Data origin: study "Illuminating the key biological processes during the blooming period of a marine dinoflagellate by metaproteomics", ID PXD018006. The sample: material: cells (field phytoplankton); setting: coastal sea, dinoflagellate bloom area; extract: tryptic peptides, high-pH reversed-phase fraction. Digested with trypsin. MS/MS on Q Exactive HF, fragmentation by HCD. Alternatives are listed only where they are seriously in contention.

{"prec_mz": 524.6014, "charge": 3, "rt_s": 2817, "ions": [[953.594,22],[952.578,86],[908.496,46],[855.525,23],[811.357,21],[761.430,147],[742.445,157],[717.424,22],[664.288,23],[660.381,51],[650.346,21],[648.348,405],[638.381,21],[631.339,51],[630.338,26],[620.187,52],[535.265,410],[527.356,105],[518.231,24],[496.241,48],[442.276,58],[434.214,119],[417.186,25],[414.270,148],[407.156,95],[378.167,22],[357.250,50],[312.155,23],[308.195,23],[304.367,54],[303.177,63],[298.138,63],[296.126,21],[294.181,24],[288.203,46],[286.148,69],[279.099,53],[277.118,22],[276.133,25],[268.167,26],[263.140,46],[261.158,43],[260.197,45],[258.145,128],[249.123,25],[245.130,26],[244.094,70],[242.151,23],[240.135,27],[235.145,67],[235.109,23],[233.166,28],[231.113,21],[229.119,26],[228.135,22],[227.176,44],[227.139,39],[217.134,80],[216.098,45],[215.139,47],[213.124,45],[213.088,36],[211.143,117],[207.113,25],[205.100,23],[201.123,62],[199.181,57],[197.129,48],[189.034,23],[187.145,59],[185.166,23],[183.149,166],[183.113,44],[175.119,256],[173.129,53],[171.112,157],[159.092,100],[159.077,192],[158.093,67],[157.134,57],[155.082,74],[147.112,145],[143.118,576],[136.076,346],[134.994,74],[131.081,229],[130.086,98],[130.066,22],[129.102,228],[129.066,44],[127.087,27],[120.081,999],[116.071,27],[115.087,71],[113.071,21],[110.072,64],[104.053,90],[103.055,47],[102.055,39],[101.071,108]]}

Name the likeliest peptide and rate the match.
{"SAVYDQFLLTMQR": "high, 99%"}

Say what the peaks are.
  101.07 immonium Q
  104.05 immonium M
  120.08 immonium F
  131.08 a2
  136.08 immonium Y
  143.12 internal AV-28
  158.09 y1-17
  159.08 b2
  171.11 internal AV
  175.12 y1
  187.15 internal LT-28
  197.13 internal LT-18
  199.18 internal LL-28
  215.14 internal LT
  216.10 internal DQ-28
  227.18 internal LL
  233.17 internal FL-28
  235.15 internal VY-28
  240.14 b3-18
  244.09 internal DQ
  258.15 b3
  261.16 internal FL
  263.14 internal VY
  276.13 internal QF
  286.15 y2-17
  303.18 y2
  378.17 internal VYD
  407.16 internal YDQ
  417.19 y3-17
  434.21 y3
  518.23 b5-18
  535.27 y4
  630.34 y5-18
  648.35 y5
  664.29 b6
  761.43 y6
  811.36 b7
  908.50 y7

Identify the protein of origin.
3-methyl-2-oxobutanoate dehydrogenase (2-methylpropanoyl-transferring) (PCOR1329_LOCUS2803, A0ABN9PKY0, Prorocentrum cordatum), residues 105 to 117.